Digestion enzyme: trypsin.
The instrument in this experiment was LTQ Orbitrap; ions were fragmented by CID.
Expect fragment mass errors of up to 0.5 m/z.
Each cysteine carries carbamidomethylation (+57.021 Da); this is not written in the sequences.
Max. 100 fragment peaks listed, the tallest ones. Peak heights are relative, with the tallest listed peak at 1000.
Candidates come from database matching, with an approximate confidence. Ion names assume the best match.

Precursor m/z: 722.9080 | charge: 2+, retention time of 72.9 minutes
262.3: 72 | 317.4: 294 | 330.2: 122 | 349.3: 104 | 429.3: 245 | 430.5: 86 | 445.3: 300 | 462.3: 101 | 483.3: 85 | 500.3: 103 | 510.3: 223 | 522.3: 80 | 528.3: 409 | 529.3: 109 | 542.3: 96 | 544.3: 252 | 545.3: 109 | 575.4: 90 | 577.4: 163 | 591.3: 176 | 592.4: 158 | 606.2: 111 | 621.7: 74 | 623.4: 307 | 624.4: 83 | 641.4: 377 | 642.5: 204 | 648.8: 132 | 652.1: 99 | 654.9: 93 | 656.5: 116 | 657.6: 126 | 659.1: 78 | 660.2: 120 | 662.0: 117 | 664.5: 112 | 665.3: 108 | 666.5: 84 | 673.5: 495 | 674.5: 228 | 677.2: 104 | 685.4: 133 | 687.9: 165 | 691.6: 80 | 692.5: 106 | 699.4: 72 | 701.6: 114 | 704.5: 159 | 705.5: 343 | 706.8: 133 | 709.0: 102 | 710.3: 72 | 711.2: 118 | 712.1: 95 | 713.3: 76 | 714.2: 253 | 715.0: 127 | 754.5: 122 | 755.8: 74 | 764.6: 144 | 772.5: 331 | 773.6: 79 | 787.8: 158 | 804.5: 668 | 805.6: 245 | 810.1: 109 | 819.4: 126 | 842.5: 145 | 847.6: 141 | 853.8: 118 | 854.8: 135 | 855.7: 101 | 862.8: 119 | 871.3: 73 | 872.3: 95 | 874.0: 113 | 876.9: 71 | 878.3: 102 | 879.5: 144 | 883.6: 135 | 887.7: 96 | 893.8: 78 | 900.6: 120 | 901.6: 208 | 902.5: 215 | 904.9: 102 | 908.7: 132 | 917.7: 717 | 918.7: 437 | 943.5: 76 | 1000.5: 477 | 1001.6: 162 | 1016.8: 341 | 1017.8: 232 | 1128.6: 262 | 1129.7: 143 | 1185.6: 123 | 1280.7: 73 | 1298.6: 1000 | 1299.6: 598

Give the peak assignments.
  317.4 y3 +GLK
  445.3 y4 +Q
  544.3 y5 +V
  673.5 y6 +E
  804.5 y7 +M
  917.7 y8 +I
  1016.8 y9 +V
  330.2 b3 +SLE
  429.3 b4 +V
  528.3 b5 +V
  641.4 b6 +I
  772.5 b7 +M
  901.6 b8 +E
  1000.5 b9 +V
  1128.6 b10 +Q
  1185.6 b11 +G
  1298.6 b12 +L
  510.3 b5-H2O
  754.5 b7-H2O
  1280.7 b12-H2O
  714.2 p-H2O++
  529.3 b5 isotope
  545.3 y5 isotope
  642.5 b6 isotope
  674.5 y6 isotope
  773.6 b7 isotope
  805.6 y7 isotope
  918.7 y8 isotope
  1001.6 b9 isotope
  1017.8 y9 isotope
  1129.7 b10 isotope
  1299.6 b12 isotope

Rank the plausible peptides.
#1 SLEVVIMEVQGLK [99%]

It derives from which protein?
Calcium-dependent secretion activator 1 (Cadps, Q80TJ1), residues 397 to 409.

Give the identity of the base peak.
At m/z 1298.6 the ion is b12, which denotes the first 12 residues (SLEVVIMEVQGL), charge 1+.

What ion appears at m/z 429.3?
That peak, m/z 429.3, is b4: the first 4 residues (SLEV), charge 1+.

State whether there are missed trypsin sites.
Count: 0.